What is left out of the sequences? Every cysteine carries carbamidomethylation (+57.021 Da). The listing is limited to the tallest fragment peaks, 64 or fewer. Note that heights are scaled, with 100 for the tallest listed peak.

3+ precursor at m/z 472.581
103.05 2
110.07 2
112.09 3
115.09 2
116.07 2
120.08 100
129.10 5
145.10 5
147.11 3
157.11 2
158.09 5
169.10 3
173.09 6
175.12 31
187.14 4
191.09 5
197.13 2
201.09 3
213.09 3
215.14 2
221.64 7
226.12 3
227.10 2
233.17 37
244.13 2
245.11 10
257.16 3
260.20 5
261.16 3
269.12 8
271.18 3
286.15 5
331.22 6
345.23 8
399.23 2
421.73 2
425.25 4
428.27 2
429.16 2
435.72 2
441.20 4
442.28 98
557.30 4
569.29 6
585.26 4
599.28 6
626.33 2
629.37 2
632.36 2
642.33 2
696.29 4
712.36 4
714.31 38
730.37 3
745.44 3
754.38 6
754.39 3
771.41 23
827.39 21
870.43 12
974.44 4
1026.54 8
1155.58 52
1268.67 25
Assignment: FIERPTDDPAVR
Conf.: 99%
Also possible: none
Mods: none; Formula: C62H98N18O20; Species: Streptomyces rimosus; Neutral mass: 1414.721 Da; Order taken from the database: P5-D7, A10-V11
Fragment ions: imm. F = 120.08, y4 = 442.28, y10 = 1155.58, a2 = 233.17, y1 = 175.12, y11 = 1268.67, y8 = 870.43, y9 = 1026.54, y3 = 345.23, y4^2 = 221.64, y10-H2O^2 = 569.29, int(ER) = 286.15, y1-NH3 = 158.09, y5 = 557.30, y4-NH3 = 425.25, imm. R-NH3 = 112.09, int(DP) = 213.09, b2 = 261.16, int(PA) = 169.10, y2-NH3 = 257.16, int(PTDD) = 429.16, int(IER) = 399.23, y1-H2O = 157.11, b5-NH3 = 626.33, y8^2 = 435.72

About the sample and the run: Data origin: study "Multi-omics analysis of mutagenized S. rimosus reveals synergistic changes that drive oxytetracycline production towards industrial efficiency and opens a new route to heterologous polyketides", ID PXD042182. Biological source: Streptomyces rimosus subsp. rimosus. Sample conditions: material: cells. Protein cleavage by trypsin. Acquired on Q Exactive HF. Multiply charged fragments may be listed at their singly charged m/z, since the data were charge-deconvoluted.